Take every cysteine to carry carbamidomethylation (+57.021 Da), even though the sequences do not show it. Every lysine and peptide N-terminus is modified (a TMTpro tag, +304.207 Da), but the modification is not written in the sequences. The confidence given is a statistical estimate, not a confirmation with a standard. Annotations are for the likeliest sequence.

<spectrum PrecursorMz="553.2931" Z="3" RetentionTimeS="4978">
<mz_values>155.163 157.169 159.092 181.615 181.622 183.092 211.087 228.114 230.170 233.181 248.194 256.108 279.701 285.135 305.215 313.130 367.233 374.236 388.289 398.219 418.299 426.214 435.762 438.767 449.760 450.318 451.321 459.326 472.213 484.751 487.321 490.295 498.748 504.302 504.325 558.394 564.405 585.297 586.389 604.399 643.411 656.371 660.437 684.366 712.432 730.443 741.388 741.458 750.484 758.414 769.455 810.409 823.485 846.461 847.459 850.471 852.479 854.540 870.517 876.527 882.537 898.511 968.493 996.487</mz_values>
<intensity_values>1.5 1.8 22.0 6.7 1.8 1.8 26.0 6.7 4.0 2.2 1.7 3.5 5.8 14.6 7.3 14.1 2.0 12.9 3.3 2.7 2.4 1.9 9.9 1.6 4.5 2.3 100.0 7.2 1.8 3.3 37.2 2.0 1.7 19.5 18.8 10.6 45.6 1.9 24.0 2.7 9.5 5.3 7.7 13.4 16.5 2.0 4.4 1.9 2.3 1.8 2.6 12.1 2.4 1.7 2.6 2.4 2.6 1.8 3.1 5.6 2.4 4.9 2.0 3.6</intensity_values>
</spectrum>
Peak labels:
m/z 451.321: y1
m/z 564.405: y2
m/z 750.484: y3
m/z 472.213: b1
m/z 585.297: b2
m/z 684.366: b3
m/z 741.388: b4
m/z 367.233: y3-NH3 2+
m/z 876.527: y5-H3PO4
m/z 438.767: y5-H3PO4 2+
m/z 487.321: b2-H3PO4
m/z 586.389: b3-H3PO4
m/z 643.411: b4-H3PO4
m/z 810.409: b5-H3PO4
m/z 996.487: b6-H3PO4
m/z 656.371: a3
m/z 159.092: imm. W
m/z 305.215: whole tag
Match: S(ph)LVGS(ph)WLK
Assignment confidence: 0.99
Lower-ranked matches: none
Modified residues: phosphorylation on S1 and phosphorylation on S5 | Formula: C58[13C]14H120N12[15N]4O23P2 | Calculated mass: 1656.8539 Da | Intensity explained: 54% | Bond coverage: 7 of 7 | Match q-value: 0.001 | Stretches of unproven order: none

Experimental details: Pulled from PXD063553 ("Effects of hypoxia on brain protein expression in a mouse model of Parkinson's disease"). In terms of species, the sample is from Mus musculus. Experimental condition: strain: C57BL/6J; material: substantia nigra; extract: phosphopeptide enrichment (Fe-NTA); method: TMTpro multiplex, Orbitrap LC-MS/MS; mixed conditions: alpha-synuclein monomer or preformed fibril injection, normoxia (21% oxygen) or hypoxia (11% oxygen). Digestion protease: trypsin. These are HCD spectra.